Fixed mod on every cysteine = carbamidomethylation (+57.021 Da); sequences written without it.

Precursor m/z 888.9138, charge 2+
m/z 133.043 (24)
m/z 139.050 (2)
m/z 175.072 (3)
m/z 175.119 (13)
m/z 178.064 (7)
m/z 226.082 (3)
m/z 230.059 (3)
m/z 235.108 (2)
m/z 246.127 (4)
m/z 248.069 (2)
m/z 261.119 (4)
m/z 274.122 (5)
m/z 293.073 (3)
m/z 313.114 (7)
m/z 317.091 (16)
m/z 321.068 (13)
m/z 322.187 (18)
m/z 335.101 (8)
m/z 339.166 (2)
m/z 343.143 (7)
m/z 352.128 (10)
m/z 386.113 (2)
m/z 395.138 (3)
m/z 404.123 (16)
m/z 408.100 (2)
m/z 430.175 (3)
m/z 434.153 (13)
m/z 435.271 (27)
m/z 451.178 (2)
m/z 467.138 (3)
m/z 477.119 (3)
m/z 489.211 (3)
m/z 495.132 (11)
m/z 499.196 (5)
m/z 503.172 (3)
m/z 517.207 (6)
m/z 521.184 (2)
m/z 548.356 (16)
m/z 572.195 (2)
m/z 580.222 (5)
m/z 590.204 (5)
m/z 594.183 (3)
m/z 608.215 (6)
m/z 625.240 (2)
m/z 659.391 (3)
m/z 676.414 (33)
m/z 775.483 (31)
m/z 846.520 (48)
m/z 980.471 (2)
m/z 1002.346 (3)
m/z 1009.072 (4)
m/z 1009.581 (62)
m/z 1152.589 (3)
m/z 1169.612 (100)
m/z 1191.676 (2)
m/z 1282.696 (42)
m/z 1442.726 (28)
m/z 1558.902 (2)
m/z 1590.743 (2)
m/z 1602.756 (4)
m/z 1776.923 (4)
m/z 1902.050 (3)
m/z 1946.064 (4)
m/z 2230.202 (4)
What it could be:
* SSCCLCYAVQILFR (99%)
PTMs: only the fixed ones
Elemental formula: C76H121N21O22S3
Theoretical neutral mass: 1775.8157 Da
Error: -1.5 ppm
Backbone bonds with an ion: 12 of 13
Residues the ladder does not order: none
Explained peaks:
mz,ion
175.119,y1
322.187,y2
435.271,y3
548.356,y4
676.414,y5
775.483,y6
846.520,y7
1009.581,y8
1169.612,y9
1282.696,y10
1442.726,y11
1602.756,y12
175.072,b2
335.101,b3
495.132,b4
608.215,b5
1002.346,b8
659.391,y5-NH3
1152.589,y9-NH3
317.091,b3-H2O
477.119,b4-H2O
590.204,b5-H2O
467.138,a4
580.222,a5
230.059,internal-SC-H2O
235.108,internal-YA
246.127,internal-CL-CO
248.069,internal-SC
274.122,internal-CL
293.073,internal-CC-CO
321.068,internal-CC
395.138,internal-CYA
408.100,internal-SCC
434.153,internal-CCL
521.184,internal-SCCL
594.183,internal-CCLC
133.043,Imm-C(cam)

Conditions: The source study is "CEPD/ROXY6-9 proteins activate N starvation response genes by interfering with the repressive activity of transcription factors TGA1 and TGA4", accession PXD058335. The sample originates from Arabidopsis thaliana. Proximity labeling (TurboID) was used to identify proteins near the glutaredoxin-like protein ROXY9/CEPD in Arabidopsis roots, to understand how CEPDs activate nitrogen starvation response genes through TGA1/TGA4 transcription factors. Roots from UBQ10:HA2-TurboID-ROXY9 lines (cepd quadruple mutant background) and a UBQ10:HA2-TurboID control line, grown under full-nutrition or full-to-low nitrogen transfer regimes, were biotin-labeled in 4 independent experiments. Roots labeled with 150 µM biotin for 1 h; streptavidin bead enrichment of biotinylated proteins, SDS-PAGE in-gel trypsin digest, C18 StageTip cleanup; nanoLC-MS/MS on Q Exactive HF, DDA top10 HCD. Recorded for this sample: strain: Col-0; material: root; treatment: biotin 150 µM, 1 h; extract: streptavidin pull-down of biotinylated proteins. Digestion of the proteins employed trypsin. Data were collected on Q Exactive HF. Multiply charged fragments may be listed at their singly charged m/z, since the data were charge-deconvoluted.